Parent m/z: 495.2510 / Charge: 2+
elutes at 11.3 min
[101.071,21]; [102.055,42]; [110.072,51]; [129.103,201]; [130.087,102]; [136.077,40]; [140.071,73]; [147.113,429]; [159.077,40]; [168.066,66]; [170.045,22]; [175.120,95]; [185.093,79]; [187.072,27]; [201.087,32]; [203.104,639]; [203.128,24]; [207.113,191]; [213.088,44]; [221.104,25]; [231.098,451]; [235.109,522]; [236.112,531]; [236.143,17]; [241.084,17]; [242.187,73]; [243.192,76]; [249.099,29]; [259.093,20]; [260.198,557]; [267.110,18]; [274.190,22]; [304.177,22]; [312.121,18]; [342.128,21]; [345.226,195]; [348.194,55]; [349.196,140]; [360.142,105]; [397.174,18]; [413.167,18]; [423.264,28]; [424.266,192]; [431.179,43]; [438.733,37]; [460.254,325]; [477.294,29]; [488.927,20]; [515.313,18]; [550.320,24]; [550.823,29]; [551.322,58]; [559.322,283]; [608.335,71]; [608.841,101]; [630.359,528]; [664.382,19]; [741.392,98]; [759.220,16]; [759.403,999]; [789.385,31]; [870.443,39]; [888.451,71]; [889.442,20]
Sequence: TEEAVDAVR
Confidence in the match: confident, 99%
Runners-up: -
Modified residues: none
Chemical formula: C40H68N12O17
Calculated mass: 988.4825 Da
Explained intensity: 50%
Bond coverage: 8 of 8
From protein: Methyl-accepting chemotaxis protein (DVU_1884, Q72AV6)
Position in protein: 704-712
Species: Nitratidesulfovibrio vulgaris
Neutral mass: 988.487 Da
Order not fixed by the main ion series: none
Labelled peaks:
- immonium E, 102.06
- int. DA-CO, 159.08
- y1, 175.12
- int. DA, 187.07
- int. EA, 201.09
- a2, 203.10
- b2-H2O, 213.09
- b2, 231.10
- int. EE-H2O, 241.08
- int. EE, 259.09
- y2, 274.19
- b3-H2O, 342.13
- y3, 345.23
- b3, 360.14
- b4-H2O, 413.17
- b4, 431.18
- y4, 460.25
- y5, 559.32
- y6, 630.36
- y7-H2O, 741.39
- y7, 759.40
- y8-H2O, 870.44
- y8, 888.45

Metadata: Species listed for the study: Nitratidesulfovibrio vulgaris str. Hildenborough and Methanococcus maripaludis S2. Sample conditions: material: whole cells; medium: CCMA medium, anaerobic, 37 °C; time: stationary phase. Proteins were digested with trypsin. Spectra from Orbitrap Exploris 480, fragmentation method HCD.